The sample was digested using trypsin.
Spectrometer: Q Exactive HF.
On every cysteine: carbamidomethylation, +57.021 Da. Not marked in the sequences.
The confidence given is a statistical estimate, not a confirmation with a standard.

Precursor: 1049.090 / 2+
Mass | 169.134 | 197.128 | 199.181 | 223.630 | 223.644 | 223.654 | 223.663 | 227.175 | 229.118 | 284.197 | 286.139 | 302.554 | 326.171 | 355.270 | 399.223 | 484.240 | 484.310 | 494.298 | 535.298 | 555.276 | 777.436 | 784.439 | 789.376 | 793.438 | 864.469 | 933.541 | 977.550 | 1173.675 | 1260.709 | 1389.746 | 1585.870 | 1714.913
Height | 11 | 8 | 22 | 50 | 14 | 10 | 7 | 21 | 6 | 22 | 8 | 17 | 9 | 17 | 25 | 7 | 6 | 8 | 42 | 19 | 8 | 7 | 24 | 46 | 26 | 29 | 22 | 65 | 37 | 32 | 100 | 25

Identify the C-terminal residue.
Lysine, symbol K.

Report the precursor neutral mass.
2096.165 Da. Working: subtract the proton mass 1.00728 from the m/z, then multiply by 2.

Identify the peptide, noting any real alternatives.
LIGVEPVESPVLSGGKPGPHK - 0.99

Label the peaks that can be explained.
[(169.13, "PV-CO internal"), (197.13, "PV internal"), (199.18, "a2"), (227.18, "b2"), (229.12, "VE internal"), (284.20, "b3"), (286.14, "GVE internal"), (326.17, "VEP internal"), (399.22, "IGVE internal"), (494.30, "b5-H2O"), (535.30, "y5"), (777.44, "y8"), (784.44, "y16-H2O++"), (793.44, "y16++"), (864.47, "y9"), (977.55, "y10"), (1173.68, "y12"), (1260.71, "y13"), (1389.75, "y14"), (1585.87, "y16"), (1714.91, "y17")]

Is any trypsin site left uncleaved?
No missed cleavages.

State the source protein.
Cysteine synthase (KK1_016302, A0A151T450), residues 205 to 225.

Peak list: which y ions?
y5, y8, y9, y10, y12, y13, y14, y16 and y17.

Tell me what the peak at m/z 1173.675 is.
m/z 1173.675 is y12: the last 12 residues (PVLSGGKPGPHK), charge 1+.